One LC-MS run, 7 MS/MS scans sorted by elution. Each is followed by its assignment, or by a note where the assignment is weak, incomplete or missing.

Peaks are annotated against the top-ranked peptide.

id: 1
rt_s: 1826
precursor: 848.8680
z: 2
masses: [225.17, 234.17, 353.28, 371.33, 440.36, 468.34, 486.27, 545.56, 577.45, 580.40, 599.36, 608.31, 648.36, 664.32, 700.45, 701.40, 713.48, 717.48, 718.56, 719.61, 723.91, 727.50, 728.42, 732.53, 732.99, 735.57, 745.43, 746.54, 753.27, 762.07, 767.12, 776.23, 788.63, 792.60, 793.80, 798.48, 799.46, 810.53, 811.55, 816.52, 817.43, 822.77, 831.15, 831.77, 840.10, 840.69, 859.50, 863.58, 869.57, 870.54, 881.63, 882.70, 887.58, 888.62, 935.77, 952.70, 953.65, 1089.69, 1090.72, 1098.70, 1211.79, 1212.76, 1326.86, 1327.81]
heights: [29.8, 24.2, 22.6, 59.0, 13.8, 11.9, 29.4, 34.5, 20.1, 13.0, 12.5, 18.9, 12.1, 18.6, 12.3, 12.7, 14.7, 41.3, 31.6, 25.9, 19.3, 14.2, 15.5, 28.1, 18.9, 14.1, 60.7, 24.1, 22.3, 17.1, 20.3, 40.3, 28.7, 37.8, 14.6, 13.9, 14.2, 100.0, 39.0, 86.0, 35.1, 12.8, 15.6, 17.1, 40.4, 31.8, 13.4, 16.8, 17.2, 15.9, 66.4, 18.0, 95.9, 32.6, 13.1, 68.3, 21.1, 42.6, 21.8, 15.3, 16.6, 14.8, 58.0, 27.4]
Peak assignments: y2+ at 234.17, y3+ at 371.33, y4-H2O+ at 468.34, y4+ at 486.27, y10++ at 545.56, a6+ at 580.40, y5+ at 599.36, b6+ at 608.31, y6+ at 713.48, a7+ at 717.48, b7-H2O+ at 727.50, b7-NH3+ at 728.42, b14++ at 732.53, b7+ at 745.43, b7+ isotope at 746.54, y14++ at 762.07, b15++ at 776.23, b8-H2O+ at 798.48, b8-NH3+ at 799.46, y7+ at 810.53, y7+ isotope at 811.55, b8+ at 816.52, b8+ isotope at 817.43, precursor-H2O++ at 840.10, a9+ at 859.50, y8-H2O+ at 863.58, b9-H2O+ at 869.57, y8+ at 881.63, y8+ isotope at 882.70, b9+ at 887.58, b9+ isotope at 888.62, y9+ at 952.70, y9+ isotope at 953.65, y10+ at 1089.69, y10+ isotope at 1090.72, b11+ at 1098.70, b12+ at 1211.79, b12+ isotope at 1212.76, b13+ at 1326.86, b13+ isotope at 1327.81
Call: SSGDNFHAAPNIDHSQ
P(correct): 0.99

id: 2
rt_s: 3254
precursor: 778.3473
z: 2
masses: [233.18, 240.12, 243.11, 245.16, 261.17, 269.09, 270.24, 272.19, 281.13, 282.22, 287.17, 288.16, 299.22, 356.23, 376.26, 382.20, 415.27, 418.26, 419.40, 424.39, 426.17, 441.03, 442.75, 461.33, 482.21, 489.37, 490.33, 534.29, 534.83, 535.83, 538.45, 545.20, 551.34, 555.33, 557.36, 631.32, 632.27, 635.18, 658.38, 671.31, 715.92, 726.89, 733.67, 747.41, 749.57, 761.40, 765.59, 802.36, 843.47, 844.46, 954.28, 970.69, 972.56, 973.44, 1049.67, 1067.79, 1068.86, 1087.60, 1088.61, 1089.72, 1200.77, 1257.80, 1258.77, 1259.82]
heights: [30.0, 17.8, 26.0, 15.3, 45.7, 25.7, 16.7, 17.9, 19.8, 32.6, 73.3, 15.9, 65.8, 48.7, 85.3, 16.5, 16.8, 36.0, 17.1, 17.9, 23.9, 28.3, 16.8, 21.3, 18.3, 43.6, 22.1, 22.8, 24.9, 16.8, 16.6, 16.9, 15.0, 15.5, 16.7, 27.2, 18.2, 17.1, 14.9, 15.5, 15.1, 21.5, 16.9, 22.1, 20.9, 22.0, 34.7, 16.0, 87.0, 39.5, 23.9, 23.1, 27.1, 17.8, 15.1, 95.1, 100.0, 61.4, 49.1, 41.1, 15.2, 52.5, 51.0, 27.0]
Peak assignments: b3-H2O+ at 281.13, b3-NH3+ at 282.22, y2+ at 287.17, b3+ at 299.22, b4+ at 356.23, y3+ at 418.26, y4+ at 489.37, y6+ at 631.32, y8+ at 843.47, y8+ isotope at 844.46, y9+ at 972.56, y9+ isotope at 973.44, b11-H2O+ at 1049.67, b11+ at 1067.79, y10+ at 1087.60, y10+ isotope at 1088.61, y11+ at 1200.77, y12+ at 1257.80, y12+ isotope at 1258.77
Call: NALGIDEPDAAAMHM
P(correct): 0.99

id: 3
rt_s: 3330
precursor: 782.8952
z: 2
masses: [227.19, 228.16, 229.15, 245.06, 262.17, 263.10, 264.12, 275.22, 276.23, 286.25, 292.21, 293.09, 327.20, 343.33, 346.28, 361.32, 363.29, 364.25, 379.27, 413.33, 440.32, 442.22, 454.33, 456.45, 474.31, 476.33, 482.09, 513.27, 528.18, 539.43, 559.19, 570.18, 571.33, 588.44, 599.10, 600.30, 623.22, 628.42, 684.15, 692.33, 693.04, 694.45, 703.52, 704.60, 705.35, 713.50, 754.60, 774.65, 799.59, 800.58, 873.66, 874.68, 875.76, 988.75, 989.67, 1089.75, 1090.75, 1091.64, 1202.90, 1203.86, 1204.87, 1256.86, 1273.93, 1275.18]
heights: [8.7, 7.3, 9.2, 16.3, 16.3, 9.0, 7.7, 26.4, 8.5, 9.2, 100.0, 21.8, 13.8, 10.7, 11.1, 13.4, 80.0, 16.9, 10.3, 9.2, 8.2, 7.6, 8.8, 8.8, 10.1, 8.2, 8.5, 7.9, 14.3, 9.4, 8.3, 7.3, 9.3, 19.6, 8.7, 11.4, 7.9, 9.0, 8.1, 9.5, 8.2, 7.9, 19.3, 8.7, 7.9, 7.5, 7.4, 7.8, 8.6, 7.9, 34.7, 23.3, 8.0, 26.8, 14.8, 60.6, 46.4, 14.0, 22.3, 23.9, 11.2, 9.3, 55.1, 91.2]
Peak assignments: y2+ at 262.17, b2-NH3+ at 275.22, b2+ at 292.21, y3-H2O+ at 343.33, b3-NH3+ at 346.28, y3+ at 361.32, b3+ at 363.29, b3+ isotope at 364.25, y4-H2O+ at 456.45, y4+ at 474.31, b4+ at 476.33, y5+ at 588.44, b6+ at 692.33, y6+ at 703.52, y6+ isotope at 704.60, y7-NH3+ at 799.59, y8+ at 873.66, y8+ isotope at 874.68, y9+ at 988.75, y9+ isotope at 989.67, y10+ at 1089.75, y10+ isotope at 1090.75, y11+ at 1202.90, y12-NH3+ at 1256.86, y12+ at 1273.93
Call: YQALTDGIDNLVDK
P(correct): 0.99

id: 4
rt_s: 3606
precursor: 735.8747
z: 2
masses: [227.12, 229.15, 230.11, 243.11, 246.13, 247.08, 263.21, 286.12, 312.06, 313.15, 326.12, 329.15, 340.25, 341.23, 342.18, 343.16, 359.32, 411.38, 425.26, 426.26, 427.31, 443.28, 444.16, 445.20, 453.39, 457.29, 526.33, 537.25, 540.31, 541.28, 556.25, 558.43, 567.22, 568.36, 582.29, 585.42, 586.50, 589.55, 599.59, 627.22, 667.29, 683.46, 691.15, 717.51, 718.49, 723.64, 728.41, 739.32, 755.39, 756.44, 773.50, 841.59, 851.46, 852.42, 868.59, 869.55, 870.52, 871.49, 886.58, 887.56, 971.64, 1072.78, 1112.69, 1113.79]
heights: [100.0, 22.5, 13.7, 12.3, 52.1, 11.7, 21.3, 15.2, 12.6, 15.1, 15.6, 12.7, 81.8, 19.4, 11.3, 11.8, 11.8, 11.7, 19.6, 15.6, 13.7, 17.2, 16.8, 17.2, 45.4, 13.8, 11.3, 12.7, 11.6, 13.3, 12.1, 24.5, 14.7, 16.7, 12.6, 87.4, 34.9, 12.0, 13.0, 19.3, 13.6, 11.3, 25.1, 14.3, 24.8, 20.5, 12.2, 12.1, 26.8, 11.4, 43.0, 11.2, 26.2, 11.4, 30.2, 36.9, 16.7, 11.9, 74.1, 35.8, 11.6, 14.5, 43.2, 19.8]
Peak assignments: y2+ at 246.13, y3+ at 359.32, b5-H2O+ at 425.26, b5+ at 443.28, b6-H2O+ at 540.31, b6-NH3+ at 541.28, b6+ at 558.43, y5+ at 585.42, y5+ isotope at 586.50, b8-H2O+ at 755.39, b8+ at 773.50, b9-H2O+ at 868.59, b9-NH3+ at 869.55, b9-NH3+ isotope at 870.52, b9+ at 886.58, b9+ isotope at 887.56, b11+ at 1112.69, b11+ isotope at 1113.79
Call: ASGLNDSQIPEILN
P(correct): 0.99

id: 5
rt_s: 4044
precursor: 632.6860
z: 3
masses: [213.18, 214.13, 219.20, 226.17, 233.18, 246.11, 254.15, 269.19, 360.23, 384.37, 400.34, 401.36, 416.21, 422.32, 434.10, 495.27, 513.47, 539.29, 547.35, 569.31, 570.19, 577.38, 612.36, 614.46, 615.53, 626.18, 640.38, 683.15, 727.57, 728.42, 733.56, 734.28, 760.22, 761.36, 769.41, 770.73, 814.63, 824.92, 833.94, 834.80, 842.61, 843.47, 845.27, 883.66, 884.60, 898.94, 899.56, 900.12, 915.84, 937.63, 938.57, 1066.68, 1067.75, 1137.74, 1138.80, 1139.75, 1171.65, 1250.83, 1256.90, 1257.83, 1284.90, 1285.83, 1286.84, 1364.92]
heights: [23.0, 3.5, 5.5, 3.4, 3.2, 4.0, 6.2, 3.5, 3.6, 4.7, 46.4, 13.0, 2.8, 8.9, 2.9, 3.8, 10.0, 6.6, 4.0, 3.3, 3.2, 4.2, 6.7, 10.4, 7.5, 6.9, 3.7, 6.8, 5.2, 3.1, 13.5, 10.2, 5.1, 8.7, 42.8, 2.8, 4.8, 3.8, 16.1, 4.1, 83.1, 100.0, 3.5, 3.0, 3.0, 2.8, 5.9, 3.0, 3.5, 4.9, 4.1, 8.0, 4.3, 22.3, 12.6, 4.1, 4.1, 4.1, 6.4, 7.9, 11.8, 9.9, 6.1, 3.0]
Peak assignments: b2+ at 213.18, b3+ at 360.23, y4+ at 400.34, y4+ isotope at 401.36, y5+ at 513.47, y11++ at 569.31, y6+ at 614.46, y13++ at 683.15, y7+ at 727.57, y7+ isotope at 728.42, y14++ at 733.56, y15++ at 769.41, y8+ at 814.63, y16-NH3++ or y16-H2O++ at 833.94, y16++ at 842.61, y10+ at 1066.68, y10+ isotope at 1067.75, y11+ at 1137.74, y11+ isotope at 1138.80, y12+ at 1250.83, y13+ at 1364.92
Call: VIFATNIAETSLTIPGVK + a sodium ion in place of a proton (+21.982 Da) (site open)
P(correct): 0.90

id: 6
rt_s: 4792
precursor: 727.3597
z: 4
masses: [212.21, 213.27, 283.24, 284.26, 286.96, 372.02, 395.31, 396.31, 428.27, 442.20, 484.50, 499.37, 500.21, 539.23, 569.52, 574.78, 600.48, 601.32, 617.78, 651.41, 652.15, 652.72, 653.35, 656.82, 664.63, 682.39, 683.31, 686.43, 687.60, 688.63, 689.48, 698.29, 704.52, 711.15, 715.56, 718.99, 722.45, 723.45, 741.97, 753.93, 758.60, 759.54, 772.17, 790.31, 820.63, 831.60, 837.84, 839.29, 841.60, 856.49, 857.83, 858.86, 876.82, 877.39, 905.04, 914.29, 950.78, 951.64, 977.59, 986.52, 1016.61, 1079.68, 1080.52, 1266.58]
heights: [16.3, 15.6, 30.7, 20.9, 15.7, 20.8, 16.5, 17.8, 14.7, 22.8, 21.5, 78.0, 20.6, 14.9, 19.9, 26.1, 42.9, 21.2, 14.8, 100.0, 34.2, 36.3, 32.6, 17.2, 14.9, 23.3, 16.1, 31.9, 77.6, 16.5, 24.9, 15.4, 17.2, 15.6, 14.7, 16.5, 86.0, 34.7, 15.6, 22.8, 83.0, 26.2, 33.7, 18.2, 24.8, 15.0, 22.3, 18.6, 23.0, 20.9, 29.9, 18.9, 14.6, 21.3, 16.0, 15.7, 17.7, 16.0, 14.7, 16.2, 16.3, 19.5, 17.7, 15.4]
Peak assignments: none made
Call: unidentified

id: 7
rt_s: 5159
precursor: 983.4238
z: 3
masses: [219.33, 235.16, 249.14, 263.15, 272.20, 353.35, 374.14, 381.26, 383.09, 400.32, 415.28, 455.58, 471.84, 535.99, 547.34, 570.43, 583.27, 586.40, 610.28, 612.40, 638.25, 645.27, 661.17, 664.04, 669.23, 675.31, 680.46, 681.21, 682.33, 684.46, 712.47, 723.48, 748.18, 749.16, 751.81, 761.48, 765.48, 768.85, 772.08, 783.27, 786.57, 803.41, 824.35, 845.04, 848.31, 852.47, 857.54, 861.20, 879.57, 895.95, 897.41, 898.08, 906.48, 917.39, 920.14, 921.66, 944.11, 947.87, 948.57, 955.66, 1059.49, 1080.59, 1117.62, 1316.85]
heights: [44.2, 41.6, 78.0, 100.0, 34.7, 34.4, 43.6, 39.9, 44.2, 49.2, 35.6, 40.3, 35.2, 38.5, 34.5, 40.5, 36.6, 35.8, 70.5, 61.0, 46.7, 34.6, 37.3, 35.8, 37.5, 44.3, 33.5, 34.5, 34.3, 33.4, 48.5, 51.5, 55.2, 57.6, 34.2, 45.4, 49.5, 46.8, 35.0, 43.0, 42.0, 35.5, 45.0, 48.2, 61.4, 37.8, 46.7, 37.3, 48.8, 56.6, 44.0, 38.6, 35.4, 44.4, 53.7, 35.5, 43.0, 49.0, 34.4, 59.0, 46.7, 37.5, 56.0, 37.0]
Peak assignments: y3+ at 381.26, b6+ at 675.31, y7+ at 681.21, y15++ at 761.48, b16++ at 857.54
Call: DSRNTTASDM(ox)ESDESAENRGPGSGVSFK with an M+1 precursor
P(correct): 0.50

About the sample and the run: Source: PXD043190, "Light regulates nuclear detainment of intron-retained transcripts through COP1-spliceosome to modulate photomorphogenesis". Sample organism: Arabidopsis thaliana. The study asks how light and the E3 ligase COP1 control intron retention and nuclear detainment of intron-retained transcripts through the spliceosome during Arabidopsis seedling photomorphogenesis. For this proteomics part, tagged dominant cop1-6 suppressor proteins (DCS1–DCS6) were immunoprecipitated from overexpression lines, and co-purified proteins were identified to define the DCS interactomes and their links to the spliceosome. The sample: genotype: DCS4 overexpression (Flag tag); treatment: immunoprecipitation bait DCS4 (Flag tag). The protein sample was treated with trypsin for digestion. Instrument: Orbitrap Fusion (fragmentation by HCD). Fragment m/z values are accurate only to about 0.5.